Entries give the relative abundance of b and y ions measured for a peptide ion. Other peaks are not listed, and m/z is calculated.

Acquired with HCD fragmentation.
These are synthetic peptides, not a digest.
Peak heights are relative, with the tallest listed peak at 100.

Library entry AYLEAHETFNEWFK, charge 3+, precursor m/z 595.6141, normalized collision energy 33
147.113 / 59 [y1]
235.108 / 65 [b2]
294.181 / 89 [y2]
348.192 / 15 [b3]
480.261 / 41 [y3]
609.303 / 12 [y4]
619.285 / 100 [y9++]
654.804 / 45 [y10++]
719.325 / 40 [y11++]
723.346 / 22 [y5]
775.867 / 83 [y12++]
857.399 / 12 [y13++]
870.414 / 28 [y6]
971.462 / 73 [y7]
1100.505 / 99 [y8]
1237.564 / 26 [y9]
1308.601 / 18 [y10]
1437.643 / 6 [y11]

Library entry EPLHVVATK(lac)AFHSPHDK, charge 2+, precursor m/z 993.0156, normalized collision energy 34
399.199 / 41 [y3]
477.246 / 42 [b4]
496.251 / 98 [y4]
576.314 / 53 [b5]
583.283 / 46 [y5]
675.382 / 17 [b6]
720.342 / 37 [y6]
746.420 / 15 [b7]
1138.564 / 27 [y9]
1239.612 / 43 [y10]
1310.649 / 64 [y11]
1409.717 / 100 [y12]
1508.786 / 41 [y13]

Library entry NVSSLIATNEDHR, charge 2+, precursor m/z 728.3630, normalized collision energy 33
175.119 / 35 [y1]
214.119 / 53 [b2]
301.151 / 25 [b3]
312.178 / 89 [y2]
388.183 / 4 [b4]
427.205 / 4 [y3]
501.267 / 5 [b5]
621.807 / 6 [y11++]
670.290 / 13 [y5]
771.338 / 37 [y6]
842.375 / 100 [y7]
955.459 / 74 [y8]
1068.543 / 18 [y9]
1155.575 / 26 [y10]
1242.607 / 83 [y11]

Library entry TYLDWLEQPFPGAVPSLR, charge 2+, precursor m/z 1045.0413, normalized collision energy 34
175.119 / 12 [y1]
265.118 / 17 [b2]
288.203 / 3 [y2]
375.235 / 1 [y3]
378.202 / 3 [b3]
472.288 / 39 [y4]
493.229 / 11 [b4]
571.356 / 7 [y5]
642.393 / 4 [y6]
679.309 / 5 [b5]
699.415 / 3 [y7]
792.393 / 4 [b6]
796.468 / 31 [y8]
921.435 / 3 [b7]
943.536 / 6 [y9]
1040.589 / 100 [y10]
1168.647 / 22 [y11]
1297.690 / 32 [y12]
1410.774 / 17 [y13]
1596.853 / 4 [y14]
1711.880 / 2 [y15]